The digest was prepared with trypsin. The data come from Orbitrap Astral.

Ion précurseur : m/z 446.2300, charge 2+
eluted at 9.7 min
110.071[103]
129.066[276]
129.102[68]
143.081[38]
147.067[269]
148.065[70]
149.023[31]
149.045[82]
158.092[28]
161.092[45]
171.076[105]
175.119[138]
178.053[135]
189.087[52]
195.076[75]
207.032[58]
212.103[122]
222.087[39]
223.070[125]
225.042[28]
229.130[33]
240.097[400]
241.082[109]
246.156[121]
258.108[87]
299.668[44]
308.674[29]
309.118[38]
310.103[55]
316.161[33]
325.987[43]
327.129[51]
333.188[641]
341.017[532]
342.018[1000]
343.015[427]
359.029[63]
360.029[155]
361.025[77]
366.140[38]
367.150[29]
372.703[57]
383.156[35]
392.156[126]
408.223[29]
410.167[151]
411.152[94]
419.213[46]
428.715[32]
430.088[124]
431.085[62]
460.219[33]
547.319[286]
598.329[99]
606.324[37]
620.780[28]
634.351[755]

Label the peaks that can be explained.
mz,ion
175.119,y1
246.156,y2
333.188,y3
547.319,y5
634.351,y6
258.108,b2
158.092,y1-NH3
229.130,y2-NH3
316.161,y3-NH3
308.674,y6-H2O(2+)
372.703,y7-H2O(2+)
240.097,b2-H2O
241.082,b2-NH3
327.129,b3-H2O

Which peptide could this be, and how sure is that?
EQSTLSAR (99%)

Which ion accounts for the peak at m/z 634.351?
mz=634.351; ion=y6; description=the last 6 residues (STLSAR), charge 1+